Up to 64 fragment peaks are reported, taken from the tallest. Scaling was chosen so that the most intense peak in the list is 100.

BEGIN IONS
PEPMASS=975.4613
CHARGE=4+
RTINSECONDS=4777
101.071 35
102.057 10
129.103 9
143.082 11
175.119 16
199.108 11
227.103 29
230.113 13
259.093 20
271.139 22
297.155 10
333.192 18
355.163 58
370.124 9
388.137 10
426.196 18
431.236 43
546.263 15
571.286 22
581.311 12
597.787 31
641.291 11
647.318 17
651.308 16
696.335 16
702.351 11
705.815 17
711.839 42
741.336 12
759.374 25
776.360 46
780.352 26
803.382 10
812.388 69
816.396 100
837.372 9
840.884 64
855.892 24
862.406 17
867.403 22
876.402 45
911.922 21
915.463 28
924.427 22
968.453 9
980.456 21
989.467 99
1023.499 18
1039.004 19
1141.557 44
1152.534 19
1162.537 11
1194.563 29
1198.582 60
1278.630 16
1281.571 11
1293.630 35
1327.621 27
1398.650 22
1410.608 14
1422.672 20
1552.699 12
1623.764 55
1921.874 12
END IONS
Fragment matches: 175.119: y1 | 431.236: y4 | 546.263: y5 | 702.351: y7 | 759.374: y8 | 816.396: y9 | 915.463: y10 | 1141.557: y12 | 571.286: y12^2+ | 1198.582: y13 | 1327.621: y14 | 1398.650: y15 | 1623.764: y17 | 812.388: y17^2+ | 989.467: y20^2+ | 1039.004: y21^2+ | 143.082: b2 | 271.139: b3 | 1194.563: b11 | 597.787: b11^2+ | 1293.630: b12 | 647.318: b12^2+ | 1422.672: b13 | 711.839: b13^2+ | 776.360: b14^2+ | 840.884: b15^2+ | 876.402: b16^2+ | 911.922: b17^2+ | 803.382: y17-18^2+ | 980.456: y20-18^2+ | 867.403: b16-18^2+ | 199.108: int. PE-28 | 227.103: int. PE | 259.093: int. EE | 297.155: int. AQP | 355.163: int. PEQ | 370.124: int. EEE-18 | 388.137: int. EEE | 426.196: int. PQAE | 651.308: int. PEQPQA | 101.071: imm Q
Candidate peptides:
- AAQPPVKDEEEVEEEAAVPEQPQAEGPEVGGGVN[Deamidated]GAQR (almost certain, 99%)
Mods: deamidation on N34
Chemical formula: C163H256N46O65
Protein match: Nuclear calmodulin-binding protein (URP, Q9YHD2)
Position in protein: 94-131
Taxon: Gallus gallus
Stretches of unproven order: P4-E11, P19-Q21, P22-Q23, P27-E28, G32-V33, G35-Q37

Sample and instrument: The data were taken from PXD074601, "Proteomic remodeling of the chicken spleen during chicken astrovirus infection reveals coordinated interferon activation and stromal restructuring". The sample analysed here came from Gallus gallus. The sample: strain: specific-pathogen-free White Leghorn; material: spleen; time: 4 days post-infection. Cleaved with trypsin. The experiment used Q Exactive as its mass spectrometer.